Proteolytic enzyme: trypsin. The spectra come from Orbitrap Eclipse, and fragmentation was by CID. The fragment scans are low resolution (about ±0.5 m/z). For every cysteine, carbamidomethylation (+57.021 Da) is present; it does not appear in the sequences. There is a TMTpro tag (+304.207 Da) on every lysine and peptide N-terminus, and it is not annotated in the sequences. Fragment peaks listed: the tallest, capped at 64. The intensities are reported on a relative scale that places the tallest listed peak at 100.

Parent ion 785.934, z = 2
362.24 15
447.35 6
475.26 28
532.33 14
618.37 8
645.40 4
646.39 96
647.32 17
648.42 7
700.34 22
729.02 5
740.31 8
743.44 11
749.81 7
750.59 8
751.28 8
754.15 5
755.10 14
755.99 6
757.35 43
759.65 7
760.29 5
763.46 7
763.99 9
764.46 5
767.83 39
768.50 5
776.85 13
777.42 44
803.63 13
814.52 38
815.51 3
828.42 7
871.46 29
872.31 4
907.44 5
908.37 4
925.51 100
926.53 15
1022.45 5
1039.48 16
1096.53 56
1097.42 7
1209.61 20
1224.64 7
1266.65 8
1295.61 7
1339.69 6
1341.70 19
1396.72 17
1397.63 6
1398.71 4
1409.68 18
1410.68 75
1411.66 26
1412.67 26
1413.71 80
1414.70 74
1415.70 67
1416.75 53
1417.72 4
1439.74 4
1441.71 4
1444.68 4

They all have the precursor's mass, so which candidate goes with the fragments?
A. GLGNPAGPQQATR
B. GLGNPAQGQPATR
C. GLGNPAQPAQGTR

Final answer: A, GLGNPAGPQQATR. Series b and y, matched ions: 17 for A, 15 for B and 14 for C.

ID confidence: very high, 99%
Fragment assignments:
* 362.24 = b1
* 447.35 = a2
* 475.26 = y4 or b2
* 532.33 = b3
* 618.37 = a4
* 646.39 = b4
* 647.32 = b4 isotope
* 700.34 = y6
* 740.31 = y7-NH3
* 743.44 = b5
* 757.35 = y7
* 776.85 = p-H2O++
* 814.52 = b6
* 815.51 = b6 isotope
* 828.42 = y8
* 871.46 = b7
* 872.31 = b7 isotope
* 907.44 = y9-H2O
* 925.51 = y9
* 926.53 = y9 isotope
* 1022.45 = y10-NH3
* 1039.48 = y10
* 1096.53 = y11
* 1097.42 = y11 isotope
* 1209.61 = y12
* 1224.64 = b10
* 1295.61 = b11
* 1396.72 = b12
* 1397.63 = b12 isotope